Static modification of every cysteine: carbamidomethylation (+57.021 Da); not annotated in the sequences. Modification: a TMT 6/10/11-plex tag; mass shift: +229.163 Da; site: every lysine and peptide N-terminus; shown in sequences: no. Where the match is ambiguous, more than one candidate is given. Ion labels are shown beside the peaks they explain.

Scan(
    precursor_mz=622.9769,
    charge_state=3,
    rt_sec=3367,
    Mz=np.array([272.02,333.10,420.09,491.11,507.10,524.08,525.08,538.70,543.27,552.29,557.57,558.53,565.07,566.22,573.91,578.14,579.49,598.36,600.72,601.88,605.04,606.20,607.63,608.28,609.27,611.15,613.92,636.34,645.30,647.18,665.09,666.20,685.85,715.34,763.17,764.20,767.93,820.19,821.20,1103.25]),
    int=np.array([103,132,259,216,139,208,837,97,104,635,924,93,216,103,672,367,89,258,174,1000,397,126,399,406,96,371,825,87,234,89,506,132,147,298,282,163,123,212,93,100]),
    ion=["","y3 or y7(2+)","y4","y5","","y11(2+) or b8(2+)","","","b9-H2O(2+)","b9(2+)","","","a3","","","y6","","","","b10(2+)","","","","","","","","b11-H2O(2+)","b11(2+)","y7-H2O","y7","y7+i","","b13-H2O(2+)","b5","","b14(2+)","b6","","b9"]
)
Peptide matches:
* S(ph)PVGLGPEGVSSASSAR	near certain
PTMs: phosphorylation on S1 | Monoisotopic mass: 1865.9087 Da | Explained intensity: 44% | Bonds covered: 8 of 16 | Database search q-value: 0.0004 | Source protein: Cyclin-T2 (Ccnt2, Q7TQK0) | Location: 596-612 | Organism: Mus musculus | Measured neutral mass: 1865.909 Da | Order not fixed by the main ion series: S1-L5, P7-G9, S15-R17

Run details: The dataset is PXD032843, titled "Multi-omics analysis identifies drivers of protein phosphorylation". In terms of species, the sample is from Mus musculus. Sample conditions: strain: Collaborative Cross strains (mixed in multiplex); material: liver; treatment: fasted 6 hours; extract: Fe-NTA phosphopeptide enrichment; multiplexed samples: male and female mice of 58 Collaborative Cross strains plus pooled reference. Protein digestion was performed with trypsin. The spectra were recorded with CID fragmentation. MS2 resolution: low (0.5 m/z tolerance).